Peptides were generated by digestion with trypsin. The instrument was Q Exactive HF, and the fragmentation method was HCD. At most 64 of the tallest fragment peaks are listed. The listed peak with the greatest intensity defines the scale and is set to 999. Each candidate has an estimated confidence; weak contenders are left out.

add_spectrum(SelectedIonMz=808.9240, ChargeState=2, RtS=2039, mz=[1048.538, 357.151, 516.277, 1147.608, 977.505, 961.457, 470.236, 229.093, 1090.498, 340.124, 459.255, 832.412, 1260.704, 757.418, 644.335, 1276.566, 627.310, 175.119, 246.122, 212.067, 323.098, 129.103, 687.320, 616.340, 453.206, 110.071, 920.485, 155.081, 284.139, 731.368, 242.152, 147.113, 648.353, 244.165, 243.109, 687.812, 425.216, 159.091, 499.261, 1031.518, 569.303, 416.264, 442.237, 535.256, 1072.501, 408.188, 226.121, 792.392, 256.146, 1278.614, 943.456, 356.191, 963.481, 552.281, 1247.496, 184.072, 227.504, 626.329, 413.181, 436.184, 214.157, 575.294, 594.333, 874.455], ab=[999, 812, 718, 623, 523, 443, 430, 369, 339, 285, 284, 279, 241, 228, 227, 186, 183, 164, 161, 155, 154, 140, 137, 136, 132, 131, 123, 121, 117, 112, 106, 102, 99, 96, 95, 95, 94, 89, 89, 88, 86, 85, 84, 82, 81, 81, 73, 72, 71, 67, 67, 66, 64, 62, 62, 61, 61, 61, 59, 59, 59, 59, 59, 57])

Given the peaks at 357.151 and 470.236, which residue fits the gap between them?
Measured gap 113.085 versus residue mass 113.084: a match to leucine or isoleucine (L/I).

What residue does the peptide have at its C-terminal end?
It is lysine (K).

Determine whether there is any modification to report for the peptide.
None to report.

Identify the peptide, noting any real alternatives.
NNQLVAGYLQGPNTK (very high, 99%)

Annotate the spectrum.
- 147.113: y1 +K
- 459.255: y4 +PNT
- 516.277: y5 +G
- 644.335: y6 +Q
- 757.418: y7 +L
- 920.485: y8 +Y
- 977.505: y9 +G
- 1048.538: y10 +A
- 1147.608: y11 +V
- 1260.704: y12 +L
- 229.093: b2 +NN
- 357.151: b3 +Q
- 470.236: b4 +L
- 569.303: b5 +V
- 129.103: y1-H2O
- 626.329: y6-H2O
- 627.310: y6-NH3
- 1031.518: y10-NH3
- 212.067: b2-NH3
- 340.124: b3-NH3
- 453.206: b4-NH3
- 552.281: b5-NH3
- 442.237: a4
- 155.081: int(GP)
- 243.109: int(NQ)
- 356.191: int(NQL)

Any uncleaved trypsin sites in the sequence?
No, none.

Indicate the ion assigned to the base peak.
Assignment for m/z 1048.538: y10, i.e. the last 10 residues (AGYLQGPNTK), charge 1+.

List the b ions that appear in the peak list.
b2, b3, b4 and b5.

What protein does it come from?
Interleukin-1 receptor antagonist protein (IL1RN, O77482), residues 50 to 64.